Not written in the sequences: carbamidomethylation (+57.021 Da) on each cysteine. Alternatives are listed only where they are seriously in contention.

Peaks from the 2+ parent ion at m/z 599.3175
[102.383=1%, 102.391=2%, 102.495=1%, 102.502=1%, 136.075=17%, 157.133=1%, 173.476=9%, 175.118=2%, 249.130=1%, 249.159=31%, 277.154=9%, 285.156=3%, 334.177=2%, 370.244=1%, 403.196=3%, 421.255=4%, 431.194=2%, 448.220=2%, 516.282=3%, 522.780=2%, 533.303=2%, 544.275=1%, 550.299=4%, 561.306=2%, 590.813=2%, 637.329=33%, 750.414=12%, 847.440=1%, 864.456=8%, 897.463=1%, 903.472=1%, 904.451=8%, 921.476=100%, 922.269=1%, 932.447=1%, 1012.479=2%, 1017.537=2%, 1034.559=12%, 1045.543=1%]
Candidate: YLGNLSEFVR
Probability correct: 0.99
Next best: none in contention
Chemical formula: C55H84N14O16 | Theoretical neutral mass: 1196.6190 Da | Precursor error: +1.2 ppm | Intensity explained: 88% | Bond coverage: 8 of 9 | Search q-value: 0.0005 | Measured neutral mass: 1196.620 Da | Order not fixed by the main ion series: F8-V9
Annotated peaks: y(8) (921.476) | y(5) (637.329) | a(2) (249.159) | Y immonium (136.075) | y(6) (750.414) | y(9) (1034.559) | b(2) (277.154) | y(7) (864.456) | y(8)-NH3 (904.451) | y(3) (421.255) | y(4) (550.299) | internal LGN (285.156) | b(4) (448.220) | b(3) (334.177) | y(1) (175.118) | b(5) (561.306) | b(4)-NH3 (431.194) | y(9)-NH3 (1017.537) | y(8)-H2O (903.472) | y(7)-NH3 (847.440) | b(5)-NH3 (544.275)

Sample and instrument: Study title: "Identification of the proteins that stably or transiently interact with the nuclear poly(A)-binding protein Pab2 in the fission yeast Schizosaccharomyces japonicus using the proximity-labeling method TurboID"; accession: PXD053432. Taxonomy: Schizosaccharomyces japonicus. Experimental condition: material: vegetative cells; genotype: parental strain (untagged); treatment: no bait (parental control); extract: streptavidin enrichment of biotinylated proteins. Protease for the digest: trypsin. Fragmentation by HCD; spectra measured on Orbitrap Fusion.